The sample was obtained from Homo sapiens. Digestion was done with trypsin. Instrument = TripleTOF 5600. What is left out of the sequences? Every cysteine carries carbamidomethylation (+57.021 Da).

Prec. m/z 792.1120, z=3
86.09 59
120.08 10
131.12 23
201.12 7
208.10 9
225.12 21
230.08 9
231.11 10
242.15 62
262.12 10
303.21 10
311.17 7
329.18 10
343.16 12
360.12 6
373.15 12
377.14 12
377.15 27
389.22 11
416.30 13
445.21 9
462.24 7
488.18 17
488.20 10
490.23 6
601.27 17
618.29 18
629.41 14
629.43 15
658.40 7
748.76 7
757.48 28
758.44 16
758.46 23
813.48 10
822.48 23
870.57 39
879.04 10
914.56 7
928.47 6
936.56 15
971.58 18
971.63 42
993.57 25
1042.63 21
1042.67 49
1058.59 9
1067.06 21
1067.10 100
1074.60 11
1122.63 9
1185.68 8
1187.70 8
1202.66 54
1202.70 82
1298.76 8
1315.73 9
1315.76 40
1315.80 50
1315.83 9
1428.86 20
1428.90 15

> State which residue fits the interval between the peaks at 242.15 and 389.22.
Spacing 147.07 -> phenylalanine (F), residue mass 147.07.

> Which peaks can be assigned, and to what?
303.21 [y2 +RK] | 416.30 [y3 +L] | 629.41 [y5 +NV] | 870.57 [y7 +LQ] | 971.58 [y8 +T] | 1042.63 [y9 +A] | 1202.66 [y10 +C] | 1315.76 [y11 +L] | 1428.86 [y12 +L] | 758.44 [y13++ +S] | 1067.06 [y18++] | 242.15 [b2 +IQ] | 389.22 [b3 +F] | 618.29 [b5 +ND] | 813.48 [y14-H2O++] | 225.12 [b2-NH3] | 928.47 [b8-H2O] | 311.17 [internal LQS-H2O] | 329.18 [internal LQS] | 343.16 [internal NDL] | 490.23 [internal FNDL] | 86.09 [imm(L/I)] | 120.08 [imm(F)]

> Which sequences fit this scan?
* IQFNDLQSLLCATLQNVLRK	99%

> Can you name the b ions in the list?
b2, b3 and b5.